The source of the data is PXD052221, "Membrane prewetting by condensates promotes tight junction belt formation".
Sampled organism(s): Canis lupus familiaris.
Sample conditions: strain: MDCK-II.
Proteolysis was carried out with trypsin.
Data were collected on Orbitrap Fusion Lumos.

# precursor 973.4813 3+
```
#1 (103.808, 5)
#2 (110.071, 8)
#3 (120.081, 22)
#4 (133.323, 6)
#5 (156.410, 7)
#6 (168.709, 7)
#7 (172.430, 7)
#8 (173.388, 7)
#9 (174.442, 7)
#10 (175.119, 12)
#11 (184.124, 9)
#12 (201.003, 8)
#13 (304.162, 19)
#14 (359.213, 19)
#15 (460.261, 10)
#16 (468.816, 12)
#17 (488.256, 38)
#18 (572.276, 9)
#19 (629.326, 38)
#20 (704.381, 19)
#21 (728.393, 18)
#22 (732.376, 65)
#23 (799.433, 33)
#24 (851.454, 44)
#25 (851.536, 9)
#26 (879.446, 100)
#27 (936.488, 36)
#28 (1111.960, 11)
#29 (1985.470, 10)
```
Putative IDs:
1. (tmt)-EEPFFPPPEEFM(ox)FIHAVPVEER (probable, 90%)
Modifications: a TMT 6/10/11-plex tag on the N-terminus and oxidation on M12; Molecular formula: C135[13C]4H197N28[15N]O38S; Error: +0.7 ppm; Explained intensity: 81%; Protein: Heterogeneous nuclear ribonucleoprotein U-like protein 2 (HNRNPUL2, A0A8C0T321); Protein's organism: Canis lupus; Neutral mass: 2917.422 Da; Residues the ladder does not order: P3-F4, P6-I14, P18-E20
Labelled peaks:
| m/z | ion |
|---|---|
| 879.446 | b5 |
| 732.376 | b4 |
| 851.454 | a5 |
| 488.256 | b2 |
| 629.326 | y5 |
| 936.488 | y8 |
| 799.433 | y7 |
| 120.081 | imm F |
| 304.162 | y2 |
| 359.213 | b1 |
| 704.381 | a4 |
| 728.393 | y6 |
| 175.119 | y1 |
| 460.261 | a2 |
| 110.071 | imm H |